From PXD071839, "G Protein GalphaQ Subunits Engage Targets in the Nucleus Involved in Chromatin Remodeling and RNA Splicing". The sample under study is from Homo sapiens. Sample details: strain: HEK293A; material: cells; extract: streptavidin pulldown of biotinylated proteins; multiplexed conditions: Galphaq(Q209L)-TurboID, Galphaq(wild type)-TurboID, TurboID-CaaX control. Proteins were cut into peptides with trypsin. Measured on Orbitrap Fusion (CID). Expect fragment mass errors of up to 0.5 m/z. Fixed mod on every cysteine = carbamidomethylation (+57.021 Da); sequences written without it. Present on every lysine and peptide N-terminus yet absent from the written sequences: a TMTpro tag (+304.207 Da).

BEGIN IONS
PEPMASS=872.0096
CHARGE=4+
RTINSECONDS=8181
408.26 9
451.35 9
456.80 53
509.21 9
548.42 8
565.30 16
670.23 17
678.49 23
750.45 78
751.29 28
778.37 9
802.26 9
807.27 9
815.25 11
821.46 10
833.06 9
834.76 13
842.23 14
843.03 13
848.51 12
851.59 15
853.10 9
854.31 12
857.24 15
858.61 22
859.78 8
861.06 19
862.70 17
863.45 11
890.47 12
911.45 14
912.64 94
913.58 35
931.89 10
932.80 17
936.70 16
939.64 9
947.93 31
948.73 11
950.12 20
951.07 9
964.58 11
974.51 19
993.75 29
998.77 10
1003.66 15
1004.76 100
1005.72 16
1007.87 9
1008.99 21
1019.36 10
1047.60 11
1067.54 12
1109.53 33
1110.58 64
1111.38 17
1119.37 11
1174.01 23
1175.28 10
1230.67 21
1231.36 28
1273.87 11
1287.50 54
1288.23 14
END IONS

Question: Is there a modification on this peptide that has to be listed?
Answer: The answer is no.

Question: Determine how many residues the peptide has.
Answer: Residues: 23.

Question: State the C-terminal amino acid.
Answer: Lysine [K].

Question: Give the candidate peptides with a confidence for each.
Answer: QGSFTIEKPSPNIPIELIPHINK [0.99]

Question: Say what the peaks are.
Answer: 1004.76 [b13(2+)], 912.64 [y5], 750.45 [b8(2+)], 1287.50 [b18(2+)], 456.80 [y5(2+)], 913.58 [y5 iso1], 1109.53 [b15(2+)], 947.93 [b12(2+)], 993.75 [y15(2+)], 678.49 [y3], 1230.67 [b17(2+)], 565.30 [y2], 1067.54 [b7], 451.35 [y1], 853.10 [y12(2+)], 548.42 [y2-NH3]